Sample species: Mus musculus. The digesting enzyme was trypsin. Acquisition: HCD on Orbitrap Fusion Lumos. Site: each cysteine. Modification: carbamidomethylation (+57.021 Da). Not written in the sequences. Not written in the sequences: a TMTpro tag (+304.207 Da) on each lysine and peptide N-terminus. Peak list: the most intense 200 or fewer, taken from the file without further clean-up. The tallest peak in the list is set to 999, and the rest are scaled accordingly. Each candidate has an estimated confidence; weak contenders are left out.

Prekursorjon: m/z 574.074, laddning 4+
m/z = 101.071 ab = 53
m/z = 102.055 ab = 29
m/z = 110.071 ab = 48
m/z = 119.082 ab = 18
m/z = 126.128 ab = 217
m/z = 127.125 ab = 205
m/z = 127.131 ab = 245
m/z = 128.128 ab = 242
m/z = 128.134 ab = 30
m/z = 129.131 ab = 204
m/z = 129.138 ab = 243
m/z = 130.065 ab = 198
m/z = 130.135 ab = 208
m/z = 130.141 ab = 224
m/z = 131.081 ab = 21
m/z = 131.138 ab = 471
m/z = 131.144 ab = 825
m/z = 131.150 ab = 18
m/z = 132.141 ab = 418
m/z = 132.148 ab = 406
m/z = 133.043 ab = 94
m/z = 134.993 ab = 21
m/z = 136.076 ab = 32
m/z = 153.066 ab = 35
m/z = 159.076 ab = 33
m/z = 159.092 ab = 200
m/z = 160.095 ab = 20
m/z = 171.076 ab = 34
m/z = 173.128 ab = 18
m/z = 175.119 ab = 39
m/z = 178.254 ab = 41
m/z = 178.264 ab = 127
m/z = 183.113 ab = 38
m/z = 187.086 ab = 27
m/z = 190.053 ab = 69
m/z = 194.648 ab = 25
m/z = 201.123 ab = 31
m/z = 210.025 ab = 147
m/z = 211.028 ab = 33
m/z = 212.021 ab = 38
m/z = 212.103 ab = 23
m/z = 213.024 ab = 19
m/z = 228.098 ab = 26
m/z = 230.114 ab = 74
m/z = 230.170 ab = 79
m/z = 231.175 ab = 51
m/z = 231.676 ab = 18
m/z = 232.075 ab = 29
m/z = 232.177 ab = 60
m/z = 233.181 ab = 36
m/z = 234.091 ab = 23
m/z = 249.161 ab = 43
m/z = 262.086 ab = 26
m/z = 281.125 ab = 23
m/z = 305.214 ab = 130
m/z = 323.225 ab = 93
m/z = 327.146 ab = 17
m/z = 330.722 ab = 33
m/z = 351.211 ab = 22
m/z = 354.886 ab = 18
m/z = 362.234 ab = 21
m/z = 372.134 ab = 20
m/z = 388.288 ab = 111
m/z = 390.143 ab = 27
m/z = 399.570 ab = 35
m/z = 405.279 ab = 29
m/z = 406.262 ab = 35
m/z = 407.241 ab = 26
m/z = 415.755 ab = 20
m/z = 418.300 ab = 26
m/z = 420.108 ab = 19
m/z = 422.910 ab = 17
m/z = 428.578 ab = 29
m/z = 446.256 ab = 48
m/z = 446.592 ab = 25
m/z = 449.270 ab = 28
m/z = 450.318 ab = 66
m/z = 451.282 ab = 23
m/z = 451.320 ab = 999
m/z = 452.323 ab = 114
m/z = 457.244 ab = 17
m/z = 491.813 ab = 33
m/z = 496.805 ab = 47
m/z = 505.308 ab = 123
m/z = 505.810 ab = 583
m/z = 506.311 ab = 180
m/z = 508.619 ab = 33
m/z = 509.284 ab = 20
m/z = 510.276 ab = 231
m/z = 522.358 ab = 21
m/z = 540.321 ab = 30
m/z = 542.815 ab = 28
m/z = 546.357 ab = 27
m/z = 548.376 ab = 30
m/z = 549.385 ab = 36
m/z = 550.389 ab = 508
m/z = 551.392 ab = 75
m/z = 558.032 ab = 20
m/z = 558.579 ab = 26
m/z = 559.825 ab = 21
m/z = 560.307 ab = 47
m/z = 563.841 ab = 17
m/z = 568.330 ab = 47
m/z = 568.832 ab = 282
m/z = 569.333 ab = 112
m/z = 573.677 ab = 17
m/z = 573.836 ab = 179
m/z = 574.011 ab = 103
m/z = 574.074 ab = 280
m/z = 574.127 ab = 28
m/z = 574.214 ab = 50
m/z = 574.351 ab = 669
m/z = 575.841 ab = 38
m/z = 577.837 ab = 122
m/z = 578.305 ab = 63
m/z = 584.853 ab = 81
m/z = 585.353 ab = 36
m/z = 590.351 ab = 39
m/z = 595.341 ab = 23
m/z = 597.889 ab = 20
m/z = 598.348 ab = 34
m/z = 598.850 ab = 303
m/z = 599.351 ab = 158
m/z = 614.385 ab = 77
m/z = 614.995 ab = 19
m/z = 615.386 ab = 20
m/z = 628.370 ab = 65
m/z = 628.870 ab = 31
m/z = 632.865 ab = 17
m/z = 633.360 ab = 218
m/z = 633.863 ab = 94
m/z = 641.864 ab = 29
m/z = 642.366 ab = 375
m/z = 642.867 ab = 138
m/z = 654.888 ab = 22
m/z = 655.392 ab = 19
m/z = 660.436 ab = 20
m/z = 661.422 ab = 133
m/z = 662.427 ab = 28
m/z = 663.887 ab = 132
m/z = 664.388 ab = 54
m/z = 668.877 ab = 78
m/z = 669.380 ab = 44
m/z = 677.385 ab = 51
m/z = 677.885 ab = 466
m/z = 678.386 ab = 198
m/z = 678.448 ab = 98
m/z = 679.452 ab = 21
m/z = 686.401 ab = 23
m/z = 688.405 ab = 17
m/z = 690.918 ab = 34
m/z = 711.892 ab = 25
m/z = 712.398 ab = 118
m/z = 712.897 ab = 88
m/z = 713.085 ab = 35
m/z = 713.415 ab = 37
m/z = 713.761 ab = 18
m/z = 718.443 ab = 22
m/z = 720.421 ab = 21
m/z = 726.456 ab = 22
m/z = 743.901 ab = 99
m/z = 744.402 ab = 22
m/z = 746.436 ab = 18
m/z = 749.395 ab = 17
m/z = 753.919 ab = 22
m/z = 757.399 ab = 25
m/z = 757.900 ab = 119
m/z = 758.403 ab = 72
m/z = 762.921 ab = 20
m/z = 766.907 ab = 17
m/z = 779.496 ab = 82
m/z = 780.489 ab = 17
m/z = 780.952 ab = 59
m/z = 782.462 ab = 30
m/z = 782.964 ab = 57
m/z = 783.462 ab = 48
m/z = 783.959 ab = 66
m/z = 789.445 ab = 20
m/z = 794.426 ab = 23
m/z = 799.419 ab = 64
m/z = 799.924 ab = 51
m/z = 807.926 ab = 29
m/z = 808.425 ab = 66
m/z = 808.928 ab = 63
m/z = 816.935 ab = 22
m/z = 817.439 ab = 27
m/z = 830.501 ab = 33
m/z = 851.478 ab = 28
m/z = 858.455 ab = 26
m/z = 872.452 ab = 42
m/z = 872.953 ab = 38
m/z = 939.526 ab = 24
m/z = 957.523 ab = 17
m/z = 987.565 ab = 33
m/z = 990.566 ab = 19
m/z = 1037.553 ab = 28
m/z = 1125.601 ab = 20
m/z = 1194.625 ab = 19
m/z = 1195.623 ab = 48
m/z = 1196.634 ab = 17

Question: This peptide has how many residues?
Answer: It contains 12 residues.

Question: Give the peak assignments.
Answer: 451.32 y1, 550.39 y2, 678.45 y3, 779.50 y4, 939.53 y5, 362.23 b1, 449.27 b2, 578.31 b3, 505.81 b4 2+, 598.85 b5 2+, 642.37 b6 2+, 677.89 b7 2+, 757.90 b8 2+, 808.43 b9 2+, 872.45 b10 2+, 660.44 y3-H2O, 661.42 y3-NH3, 957.52 y11-H2O 2+, 496.81 b4-H2O 2+, 633.36 b6-H2O 2+, 668.88 b7-H2O 2+, 799.42 b9-H2O 2+, 574.07 precursor 4+, 131.08 internal-SA-CO, 159.08 internal-SA, 212.10 internal-TQ-H2O, 230.11 internal-TQ, 232.08 internal-AC, 234.09 internal-CT-CO, 262.09 internal-CT, 372.13 internal-CTQ-H2O, 390.14 internal-CTQ, 101.07 imm Q, 102.06 imm E, 133.04 imm C(cam), 159.09 imm W, 305.21 cleaved tag, 126.13 reporter, 127.13 reporter, 127.13 reporter, 128.13 reporter, 128.13 reporter, 129.13 reporter, 129.14 reporter, 130.14 reporter, 130.14 reporter, 131.14 reporter, 131.14 reporter, 131.15 reporter, 132.14 reporter, 132.15 reporter, 160.10 imm W isotope, 452.32 y1 isotope, 506.31 b4 2+ isotope, 551.39 y2 isotope, 599.35 b5 2+ isotope, 633.86 b6-H2O 2+ isotope, 642.87 b6 2+ isotope, 662.43 y3-NH3 isotope, 669.38 b7-H2O 2+ isotope, 678.39 b7 2+ isotope, 679.45 y3 isotope, 758.40 b8 2+ isotope, 799.92 b9-H2O 2+ isotope, 808.93 b9 2+ isotope, 872.95 b10 2+ isotope

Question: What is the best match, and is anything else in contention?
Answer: GSEKWSACTQVK 0.99